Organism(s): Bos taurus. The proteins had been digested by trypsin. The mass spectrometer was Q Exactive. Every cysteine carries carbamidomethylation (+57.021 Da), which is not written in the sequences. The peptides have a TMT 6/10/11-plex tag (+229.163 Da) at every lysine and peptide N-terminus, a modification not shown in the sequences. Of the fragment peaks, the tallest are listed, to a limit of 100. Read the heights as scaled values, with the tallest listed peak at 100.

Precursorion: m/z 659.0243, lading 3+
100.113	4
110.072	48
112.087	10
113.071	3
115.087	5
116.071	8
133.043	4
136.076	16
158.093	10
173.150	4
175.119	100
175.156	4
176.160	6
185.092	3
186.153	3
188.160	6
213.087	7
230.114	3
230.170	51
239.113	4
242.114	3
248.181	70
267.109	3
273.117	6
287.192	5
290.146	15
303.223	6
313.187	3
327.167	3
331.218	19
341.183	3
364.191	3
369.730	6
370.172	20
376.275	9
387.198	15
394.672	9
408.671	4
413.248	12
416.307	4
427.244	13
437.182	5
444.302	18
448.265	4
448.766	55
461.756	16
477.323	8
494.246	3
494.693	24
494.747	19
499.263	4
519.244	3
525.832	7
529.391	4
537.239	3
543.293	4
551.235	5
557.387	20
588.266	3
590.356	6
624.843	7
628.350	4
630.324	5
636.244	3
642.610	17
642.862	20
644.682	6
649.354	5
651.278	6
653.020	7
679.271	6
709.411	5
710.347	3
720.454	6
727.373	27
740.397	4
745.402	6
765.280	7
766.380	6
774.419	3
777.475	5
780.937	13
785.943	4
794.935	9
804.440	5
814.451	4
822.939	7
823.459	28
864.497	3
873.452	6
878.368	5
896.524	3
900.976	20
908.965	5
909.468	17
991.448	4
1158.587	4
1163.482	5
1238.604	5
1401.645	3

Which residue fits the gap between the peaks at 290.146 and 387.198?
gap=97.052; residue=proline (P); residue mass=97.053

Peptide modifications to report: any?
Negative.

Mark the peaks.
R-NH3 immonium	112.087
Y immonium	136.076
y1-NH3	158.093
y1	175.119
whole tag	230.170
int PSG	242.114
y2-NH3	273.117
y2	290.146
a1	303.223
b1	331.218
int PSGV	341.183
y7^2+	364.191
y3-NH3	370.172
y3	387.198
a2	416.307
b2	444.302
a3	529.391
y5	543.293
b3	557.387
b9^2+	624.843
y6	630.324
p-H2O^3+	653.020
y7-NH3	710.347
b4	720.454
y7	727.373
b12^2+	745.402
y14^2+	766.380
b5	777.475
b13^2+	794.935
b15^2+	900.976
y13-NH3	1401.645

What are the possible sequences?
TIIYGNNSRPSGVPDR 0.99

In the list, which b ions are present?
b1, b2, b3, b4, b5, b9, b12, b13 and b15.

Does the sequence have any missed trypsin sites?
It has none.

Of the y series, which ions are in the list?
y1, y2, y3, y5, y6, y7 and y14.